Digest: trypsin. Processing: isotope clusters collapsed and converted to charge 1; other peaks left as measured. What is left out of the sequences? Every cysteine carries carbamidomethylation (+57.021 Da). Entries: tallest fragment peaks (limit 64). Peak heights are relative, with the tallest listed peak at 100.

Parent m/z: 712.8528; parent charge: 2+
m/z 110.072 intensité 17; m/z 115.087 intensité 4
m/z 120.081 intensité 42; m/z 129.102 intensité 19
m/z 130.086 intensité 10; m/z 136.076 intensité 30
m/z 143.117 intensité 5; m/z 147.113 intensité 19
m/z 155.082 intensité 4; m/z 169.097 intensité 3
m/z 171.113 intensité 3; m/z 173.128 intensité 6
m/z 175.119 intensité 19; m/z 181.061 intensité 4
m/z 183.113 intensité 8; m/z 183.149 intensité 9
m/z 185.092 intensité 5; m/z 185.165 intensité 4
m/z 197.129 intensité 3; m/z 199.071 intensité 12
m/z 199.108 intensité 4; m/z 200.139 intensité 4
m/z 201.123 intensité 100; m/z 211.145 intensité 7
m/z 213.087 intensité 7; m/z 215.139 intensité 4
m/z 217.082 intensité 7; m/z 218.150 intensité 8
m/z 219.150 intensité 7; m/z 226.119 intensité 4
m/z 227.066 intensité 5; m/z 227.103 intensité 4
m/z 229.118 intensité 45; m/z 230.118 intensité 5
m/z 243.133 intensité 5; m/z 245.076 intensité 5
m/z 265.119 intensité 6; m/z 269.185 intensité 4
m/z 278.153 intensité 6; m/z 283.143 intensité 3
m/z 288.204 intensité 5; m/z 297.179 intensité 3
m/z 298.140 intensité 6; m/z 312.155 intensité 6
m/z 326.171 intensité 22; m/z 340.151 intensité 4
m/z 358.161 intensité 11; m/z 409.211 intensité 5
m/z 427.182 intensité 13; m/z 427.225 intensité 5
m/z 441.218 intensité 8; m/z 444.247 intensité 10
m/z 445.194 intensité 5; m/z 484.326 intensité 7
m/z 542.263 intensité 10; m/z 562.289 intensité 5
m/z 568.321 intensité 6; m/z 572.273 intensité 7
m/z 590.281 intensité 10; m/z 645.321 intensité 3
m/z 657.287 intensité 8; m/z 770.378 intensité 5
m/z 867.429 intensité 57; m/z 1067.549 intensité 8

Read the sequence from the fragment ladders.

Since the precursor at m/z 712.8528 has charge 2+, its neutral mass is 1423.691 Da.

Series: y; read from: C-terminus; start: water plus a proton (19.018):
y1 147.113: +128.095 = K
y2 278.153: +131.040 = M
y3 441.218: +163.065 = Y
y4 542.263: +101.045 = T
y5 657.287: +115.024 = D
y6 770.378: +113.091 = L/I
y7 867.429: +97.051 = P
y9 1067.549: +200.120 = possibly L/I + S, or T + V (order not shown)
From the last y ion to the intact peptide (MH+): 357.15 = an unresolved gap

b series, N-terminal end first, starting from the mass of a proton (1.007):
b2 229.118: +228.111 = possibly D + L/I, or E + V, or M + P (order not shown)
b3 358.161: +129.043 = E
b4 445.194: +87.033 = S

Joining the ladders at b 445.194 and y 867.429: 113.08 = L/I

Result: <228.111>ESLPLDTYMK, incomplete where a mass is shown. I and L are not distinguished.

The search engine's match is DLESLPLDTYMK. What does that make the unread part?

- DL: calculated 228.111, observed 228.111
Its calculated mass is 1423.690 Da, and the precursor gives 1423.691.

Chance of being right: 99%
Ions assigned:
- 147.113: y1
- 278.153: y2
- 441.218: y3
- 542.263: y4
- 657.287: y5
- 770.378: y6
- 867.429: y7
- 1067.549: y9
- 229.118: b2
- 358.161: b3
- 445.194: b4
- 129.102: y1-H2O
- 130.086: y1-NH3
- 590.281: y10-NH3 2+
- 340.151: b3-H2O
- 427.182: b4-H2O
- 201.123: a2
- 183.149: internal LP-CO
- 199.071: internal ES-H2O
- 211.145: internal LP
- 215.139: internal LE-CO
- 217.082: internal ES
- 243.133: internal LE
- 265.119: internal TY
- 326.171: internal PLD
- 136.076: Imm-Y